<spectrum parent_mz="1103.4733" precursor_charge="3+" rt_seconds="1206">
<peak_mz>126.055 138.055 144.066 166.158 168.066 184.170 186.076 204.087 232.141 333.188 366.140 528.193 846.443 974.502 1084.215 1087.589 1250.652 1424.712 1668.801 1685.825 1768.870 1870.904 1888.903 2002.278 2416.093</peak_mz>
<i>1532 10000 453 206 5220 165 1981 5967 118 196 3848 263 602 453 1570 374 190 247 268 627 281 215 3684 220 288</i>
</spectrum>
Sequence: FN[Glycan:HexNAc4Hex5]SSYLQGTNQITGR
Confidence in the match: 90%
Calculated mass: 3307.3985 Da | Matched intensity: 89% | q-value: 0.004 | From protein: Apolipoprotein B-100 (APOB, P04114) | Residues: 1522-1536 | Organism: Homo sapiens | Neutral mass: 3307.398 Da
Assigned peaks: [(232.14, "y2"), (333.19, "y3"), (846.44, "y8"), (974.50, "y9"), (1087.59, "y10"), (1250.65, "y11"), (1424.71, "y13"), (138.06, "HexNAc fragment"), (144.07, "HexNAc fragment"), (168.07, "HexNAc-2H2O"), (186.08, "HexNAc-H2O"), (204.09, "HexNAc"), (366.14, "HexHexNAc"), (528.19, "Hex2HexNAc"), (1685.83, "Y0"), (1888.90, "Y1"), (2416.09, "Y4")]

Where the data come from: The sample was sourced from Homo sapiens. The study tests whether human amniotic fluid glycoproteins bind the macrophage galactose-type C-type lectin (MGL, CLEC10A), a possible immunoregulatory route during pregnancy. Amniotic fluid proteins were isolated by MGL pull-down and by the GalNAc-binding lectins WFL and VVL, and identified by LC-MS/MS. MGL-isolated proteins were also separated by gel into fractions. Digestion was done with trypsin. Mass spectrometer used: Orbitrap Exploris 480.